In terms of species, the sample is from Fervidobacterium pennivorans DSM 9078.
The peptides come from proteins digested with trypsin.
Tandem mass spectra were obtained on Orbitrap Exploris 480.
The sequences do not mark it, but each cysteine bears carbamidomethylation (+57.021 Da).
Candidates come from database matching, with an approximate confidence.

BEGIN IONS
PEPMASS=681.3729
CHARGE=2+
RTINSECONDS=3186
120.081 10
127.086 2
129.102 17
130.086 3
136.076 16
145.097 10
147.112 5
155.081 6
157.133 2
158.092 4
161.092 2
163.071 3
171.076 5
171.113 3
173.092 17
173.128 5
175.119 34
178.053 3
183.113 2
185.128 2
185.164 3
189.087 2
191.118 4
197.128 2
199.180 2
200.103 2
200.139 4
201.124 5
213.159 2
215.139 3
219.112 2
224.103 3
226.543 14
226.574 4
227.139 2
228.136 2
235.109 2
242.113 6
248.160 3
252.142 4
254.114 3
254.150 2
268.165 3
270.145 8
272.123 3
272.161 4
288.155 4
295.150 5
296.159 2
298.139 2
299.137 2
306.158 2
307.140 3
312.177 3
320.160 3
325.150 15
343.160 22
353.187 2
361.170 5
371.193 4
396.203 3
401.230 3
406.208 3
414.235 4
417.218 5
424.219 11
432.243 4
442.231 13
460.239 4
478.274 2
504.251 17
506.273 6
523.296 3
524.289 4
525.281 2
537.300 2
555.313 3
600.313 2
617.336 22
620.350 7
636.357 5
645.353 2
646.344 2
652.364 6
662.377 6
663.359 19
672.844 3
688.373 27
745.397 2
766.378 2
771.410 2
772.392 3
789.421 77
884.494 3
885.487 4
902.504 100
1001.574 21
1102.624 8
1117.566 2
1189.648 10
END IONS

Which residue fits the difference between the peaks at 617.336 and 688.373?
Gap 71.037: alanine (A), residue mass 71.037.

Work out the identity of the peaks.
y1 +R (175.119) | y4 +NGA (417.218) | y5 +S (504.251) | y6 +L (617.336) | y7 +A (688.373) | y8 +T (789.421) | y9 +I (902.504) | y10 +V (1001.574) | y11 +T (1102.624) | y12 +S (1189.648) | b2 +AT (173.092) | b4 +ST (361.170) | b5 +V (460.239) | y1-NH3 (158.092) | y6-NH3 (600.313) | y8-H2O (771.410) | y8-NH3 (772.392) | y9-H2O (884.494) | b2-H2O (155.081) | b3-H2O (242.113) | b4-H2O (343.160) | b5-H2O (442.231) | b6-H2O (555.313) | a2 (145.097) | a5 (432.243) | AL-CO internal (157.133) | TS-CO internal (161.092) | TS-H2O internal (171.076) | TV-CO internal (173.128) | TV-H2O internal (183.113) | AL internal (185.128) | VI-CO internal (185.164) | TS internal (189.087) | IT-H2O internal (197.128) | TV internal (201.124) | VI internal (213.159) | IT internal (215.139) | ALS-H2O internal (254.150) | STV-H2O internal (270.145) | ALS internal (272.161) | STV internal (288.155)

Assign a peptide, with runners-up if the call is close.
1. ATSTVITALSNGAR [99%]

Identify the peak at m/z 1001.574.
That's y10 at m/z 1001.574, in other words the last 10 residues (VITALSNGAR), charge 1+.

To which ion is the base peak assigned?
You are looking at y9 at m/z 902.504, which corresponds to the last 9 residues (ITALSNGAR), charge 1+.

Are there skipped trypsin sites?
No, none.

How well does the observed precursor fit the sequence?
Compared with the calculated m/z (681.3728), the error amounts to +0.2 ppm.